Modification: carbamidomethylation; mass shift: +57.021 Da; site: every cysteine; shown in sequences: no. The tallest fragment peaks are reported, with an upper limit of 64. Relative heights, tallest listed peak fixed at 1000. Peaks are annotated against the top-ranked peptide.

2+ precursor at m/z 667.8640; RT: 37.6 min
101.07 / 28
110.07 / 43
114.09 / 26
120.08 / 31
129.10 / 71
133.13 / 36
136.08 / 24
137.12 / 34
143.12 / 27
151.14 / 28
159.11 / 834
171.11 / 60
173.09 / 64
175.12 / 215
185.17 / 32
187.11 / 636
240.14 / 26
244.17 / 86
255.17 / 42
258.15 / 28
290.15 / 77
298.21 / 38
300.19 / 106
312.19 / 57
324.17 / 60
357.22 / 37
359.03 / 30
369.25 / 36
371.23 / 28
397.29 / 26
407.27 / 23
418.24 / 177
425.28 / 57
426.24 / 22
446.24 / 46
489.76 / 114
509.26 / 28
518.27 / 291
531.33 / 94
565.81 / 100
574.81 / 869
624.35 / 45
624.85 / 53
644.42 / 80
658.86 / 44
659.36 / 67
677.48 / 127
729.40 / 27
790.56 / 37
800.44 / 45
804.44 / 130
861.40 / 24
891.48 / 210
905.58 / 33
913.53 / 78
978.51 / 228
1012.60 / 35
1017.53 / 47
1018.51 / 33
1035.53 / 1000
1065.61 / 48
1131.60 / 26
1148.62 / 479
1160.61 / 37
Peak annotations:
* 175.12 = y1
* 290.15 = y2
* 418.24 = y3
* 531.33 = y4
* 644.42 = y5
* 804.44 = y6
* 891.48 = y7
* 446.24 = y7++
* 978.51 = y8
* 489.76 = y8++
* 1035.53 = y9
* 518.27 = y9++
* 1148.62 = y10
* 574.81 = y10++
* 624.35 = y11++
* 187.11 = b2
* 300.19 = b3
* 357.22 = b4
* 1160.61 = b11
* 1018.51 = y9-NH3
* 509.26 = y9-H2O++
* 1131.60 = y10-NH3
* 565.81 = y10-H2O++
* 426.24 = b5-H2O
* 159.11 = a2
* 658.86 = precursor-H2O++
* 143.12 = int. IG-CO
* 171.11 = int. IG
* 240.14 = int. IGS-H2O
* 258.15 = int. IGS
* 624.85 = y11++ M+1
* 659.36 = precursor-H2O++ M+1
Plausible peptides: {"SVIGSSCLIKDR": "almost certain, 99%"}
Modifications: only the fixed ones
Molecular formula: C55H99N17O19S
Protein: Translation initiation factor eIF2B subunit gamma (EIF2B3, Q9NR50)
Location: 373-384
Precursor neutral mass: 1333.713 Da
Order not shown by the fragments: none

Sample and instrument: Source species: Homo sapiens. Conditions of this sample: extract: whole proteome; method: triplex SILAC (light/medium/heavy), basic reversed-phase fractionation, Q Exactive; silac mix: light lenalidomide 1 uM, medium lenalidomide 10 uM, heavy DMSO; fraction: 03. The proteins underwent trypsin digestion. MS/MS fragmentation: HCD.